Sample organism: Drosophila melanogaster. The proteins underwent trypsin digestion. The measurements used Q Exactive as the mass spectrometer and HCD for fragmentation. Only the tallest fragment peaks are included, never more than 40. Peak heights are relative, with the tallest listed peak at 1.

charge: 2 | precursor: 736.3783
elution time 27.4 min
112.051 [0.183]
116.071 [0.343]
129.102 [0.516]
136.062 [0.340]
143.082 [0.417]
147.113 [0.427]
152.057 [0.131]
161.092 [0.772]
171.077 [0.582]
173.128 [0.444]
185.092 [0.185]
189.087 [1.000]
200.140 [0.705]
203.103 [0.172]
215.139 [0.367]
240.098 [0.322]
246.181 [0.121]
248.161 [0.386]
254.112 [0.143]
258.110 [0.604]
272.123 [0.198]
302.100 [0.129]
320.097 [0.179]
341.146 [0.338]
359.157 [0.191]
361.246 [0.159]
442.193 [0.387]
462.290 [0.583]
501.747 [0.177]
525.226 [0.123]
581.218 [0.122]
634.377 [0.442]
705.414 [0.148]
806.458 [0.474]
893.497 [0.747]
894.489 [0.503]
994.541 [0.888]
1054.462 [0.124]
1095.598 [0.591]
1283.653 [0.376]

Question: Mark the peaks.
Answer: 129.102: y1-H2O, 147.113: y1, 161.092: a2, 171.077: b2-H2O, 185.092: TT-H2O internal, 189.087: b2, 203.103: TT internal, 215.139: TI internal, 248.161: y2, 258.110: b3-H2O, 359.157: b4-H2O, 361.246: y3, 462.290: y4, 634.377: y6, 705.414: y7, 806.458: y8, 893.497: y9, 994.541: y10, 1095.598: y11, 1283.653: y13

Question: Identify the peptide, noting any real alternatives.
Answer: TSSTTTSTATATITK
ID confidence: confident, 99%

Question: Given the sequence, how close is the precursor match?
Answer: The calculated m/z is 736.3779, so the error is +0.5 ppm.

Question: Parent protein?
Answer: 205 kDa microtubule-associated protein (Map205, P23226), residues 1027 to 1041.